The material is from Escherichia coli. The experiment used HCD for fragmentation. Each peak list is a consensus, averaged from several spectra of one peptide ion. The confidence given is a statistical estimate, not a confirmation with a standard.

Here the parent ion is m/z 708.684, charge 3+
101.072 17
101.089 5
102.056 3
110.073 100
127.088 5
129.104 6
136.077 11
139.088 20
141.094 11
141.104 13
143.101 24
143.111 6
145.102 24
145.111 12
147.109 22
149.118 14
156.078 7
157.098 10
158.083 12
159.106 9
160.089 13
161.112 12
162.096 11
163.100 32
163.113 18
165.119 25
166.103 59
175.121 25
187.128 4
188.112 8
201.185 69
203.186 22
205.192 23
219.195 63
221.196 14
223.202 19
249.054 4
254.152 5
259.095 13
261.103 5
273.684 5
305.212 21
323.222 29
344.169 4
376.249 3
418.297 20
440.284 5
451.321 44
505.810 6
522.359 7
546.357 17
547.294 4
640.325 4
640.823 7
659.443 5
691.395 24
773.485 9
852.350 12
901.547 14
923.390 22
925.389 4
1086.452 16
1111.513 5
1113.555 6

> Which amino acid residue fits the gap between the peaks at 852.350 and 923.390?
The difference is 71.040, which corresponds to alanine (A), residue mass 71.037.

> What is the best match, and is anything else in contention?
1. (itraq8)-LQINQHYASMC(cam)NNAR (99%)

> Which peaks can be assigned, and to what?
175.121 (y1) | 852.350 (y7) | 923.390 (y8) | 1086.452 (y9) | 418.297 (b1) | 546.357 (b2) | 659.443 (b3) | 773.485 (b4) | 901.547 (b5) | 101.072 (imm. Q) | 110.073 (imm. H) | 136.077 (imm. Y) | 305.212 (intact tag)